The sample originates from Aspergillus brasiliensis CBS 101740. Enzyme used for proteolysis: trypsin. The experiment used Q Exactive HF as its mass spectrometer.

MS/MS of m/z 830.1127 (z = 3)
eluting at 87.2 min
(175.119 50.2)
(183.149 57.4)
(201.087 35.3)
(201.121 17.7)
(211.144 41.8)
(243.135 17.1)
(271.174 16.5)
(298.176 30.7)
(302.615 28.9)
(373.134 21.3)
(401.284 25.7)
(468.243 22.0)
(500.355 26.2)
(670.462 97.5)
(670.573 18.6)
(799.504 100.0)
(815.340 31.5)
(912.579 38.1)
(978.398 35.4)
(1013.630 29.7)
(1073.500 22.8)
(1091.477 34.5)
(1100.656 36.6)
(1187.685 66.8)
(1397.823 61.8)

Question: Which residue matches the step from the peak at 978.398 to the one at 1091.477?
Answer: The spacing of 113.079 matches leucine or isoleucine (L/I), whose residue mass is 113.084.

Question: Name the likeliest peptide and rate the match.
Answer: AELEDEQYIPLSSTLEGLVILR (confident)

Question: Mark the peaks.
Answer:
799.504	y7
670.462	y6
1187.685	y11
1397.823	y13
183.149	int(IP-CO)
175.119	y1
211.144	int(IP)
912.579	y8
1100.656	y10
978.398	b8
201.087	b2
1091.477	b9
815.340	b7
298.176	int(PLS)
1013.630	y9
500.355	y4
401.284	y3
1073.500	b9-H2O
373.134	int(DEQ)
201.121	int(LS)
271.174	y2-NH3